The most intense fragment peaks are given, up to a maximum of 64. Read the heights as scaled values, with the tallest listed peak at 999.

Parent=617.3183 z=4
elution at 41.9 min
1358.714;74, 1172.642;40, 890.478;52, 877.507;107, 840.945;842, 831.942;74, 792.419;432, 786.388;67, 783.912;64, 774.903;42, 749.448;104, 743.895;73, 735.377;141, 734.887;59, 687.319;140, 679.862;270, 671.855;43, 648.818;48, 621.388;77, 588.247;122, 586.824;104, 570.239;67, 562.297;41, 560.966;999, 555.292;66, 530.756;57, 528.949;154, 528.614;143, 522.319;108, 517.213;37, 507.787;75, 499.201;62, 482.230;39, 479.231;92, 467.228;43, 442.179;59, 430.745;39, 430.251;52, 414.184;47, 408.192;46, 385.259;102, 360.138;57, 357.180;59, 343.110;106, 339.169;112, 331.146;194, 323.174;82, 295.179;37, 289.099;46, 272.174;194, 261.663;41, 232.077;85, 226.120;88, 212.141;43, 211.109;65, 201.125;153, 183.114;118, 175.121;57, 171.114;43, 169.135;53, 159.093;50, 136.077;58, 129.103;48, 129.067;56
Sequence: EVQC[+57.0215]AVVPPQWGTHQQVHLPR [0.99]
Mods: carbamidomethylation on C4
Molecular formula: C109H168N34O30S
Explained intensity: 83%
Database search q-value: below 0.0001
Source protein: Pre-mRNA-processing-splicing factor 8 (LOC113502029, A0A7E5WFK0)
Protein positions: 2168-2188
Taxon: Trichoplusia ni
Order taken from the database: E1-Q3, G12-T13
Peaks accounted for: 175.121 is y1; 272.174 is y2; 385.259 is y3; 522.319 is y4; 261.663 is y4^2; 621.388 is y5; 749.448 is y6; 877.507 is y7; 507.787 is y8^2; 1172.642 is y10; 586.824 is y10^2; 1358.714 is y11; 679.862 is y11^2; 743.895 is y12^2; 792.419 is y13^2; 528.614 is y13^3; 840.945 is y14^2; 560.966 is y14^3; 890.478 is y15^2; 357.180 is b3; 517.213 is b4; 588.247 is b5; 687.319 is b6; 786.388 is b7; 430.745 is y7-NH3^2; 734.887 is y12-H2O^2; 735.377 is y12-NH3^2; 783.912 is y13-NH3^2; 831.942 is y14-H2O^2; 211.109 is b2-H2O; 339.169 is b3-H2O; 499.201 is b4-H2O; 570.239 is b5-H2O; 201.125 is a2; 171.114 is internal AV; 226.120 is internal PQ; 232.077 is internal C[+57.0215]A; 289.099 is internal QC[+57.0215]; 323.174 is internal PPQ; 331.146 is internal C[+57.0215]AV; 360.138 is internal QC[+57.0215]A; 159.093 is imm W; 528.949 is y13^3 13C

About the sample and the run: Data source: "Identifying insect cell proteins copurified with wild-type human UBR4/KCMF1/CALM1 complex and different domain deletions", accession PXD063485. The sample is from Trichoplusia ni. Sample details: strain: High Five cells; material: purified recombinant human UBR4/KCMF1/CALM1 complex with copurified insect proteins; extract: HisTrap affinity and size-exclusion purification. Digest: trypsin. Acquired on Orbitrap Exploris 480 with HCD.